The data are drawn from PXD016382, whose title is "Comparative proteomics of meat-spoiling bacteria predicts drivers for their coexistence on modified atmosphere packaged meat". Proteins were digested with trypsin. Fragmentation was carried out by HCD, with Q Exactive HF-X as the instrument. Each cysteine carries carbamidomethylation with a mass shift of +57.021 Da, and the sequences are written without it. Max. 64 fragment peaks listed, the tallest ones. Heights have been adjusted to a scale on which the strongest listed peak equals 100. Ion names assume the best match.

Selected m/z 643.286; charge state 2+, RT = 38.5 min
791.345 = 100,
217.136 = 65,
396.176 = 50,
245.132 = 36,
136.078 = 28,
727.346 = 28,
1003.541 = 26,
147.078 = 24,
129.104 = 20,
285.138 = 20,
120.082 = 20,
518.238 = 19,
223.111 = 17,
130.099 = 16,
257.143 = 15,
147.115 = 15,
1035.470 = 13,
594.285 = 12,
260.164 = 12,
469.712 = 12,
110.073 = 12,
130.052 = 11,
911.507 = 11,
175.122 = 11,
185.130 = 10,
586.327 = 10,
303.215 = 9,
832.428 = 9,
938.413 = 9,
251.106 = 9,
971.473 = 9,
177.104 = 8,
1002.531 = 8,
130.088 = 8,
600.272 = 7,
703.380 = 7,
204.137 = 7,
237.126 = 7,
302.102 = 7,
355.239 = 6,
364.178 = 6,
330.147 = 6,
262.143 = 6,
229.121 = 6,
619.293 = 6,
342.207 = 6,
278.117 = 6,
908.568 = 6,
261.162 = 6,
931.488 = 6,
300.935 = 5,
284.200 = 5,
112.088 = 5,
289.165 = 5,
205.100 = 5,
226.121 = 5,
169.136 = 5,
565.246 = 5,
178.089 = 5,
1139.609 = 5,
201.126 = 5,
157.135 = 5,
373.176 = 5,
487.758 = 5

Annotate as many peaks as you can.
175.122 (y1 +R), 289.165 (y2 +N), 565.246 (y4 +EM(+15.99)), 791.345 (y6 +PE), 396.176 (y6++), 938.413 (y7 +F), 469.712 (y7++), 1035.470 (y8 +P), 518.238 (y8++), 251.106 (b2 +YS), 727.346 (y6-CH4SO), 364.178 (y6-CH4SO++), 971.473 (y8-CH4SO), 330.147 (b3-H2O), 223.111 (a2), 600.272 (internal PFPEE), 112.088 (immonium R-NH3), 120.082 (immonium F), 136.078 (immonium Y)

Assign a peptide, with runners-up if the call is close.
YSPFPEEM(+15.99)NR
Est. probability: 99%

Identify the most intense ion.
mz=791.345; ion=y6; description=the last 6 residues (PEEMNR), charge 1+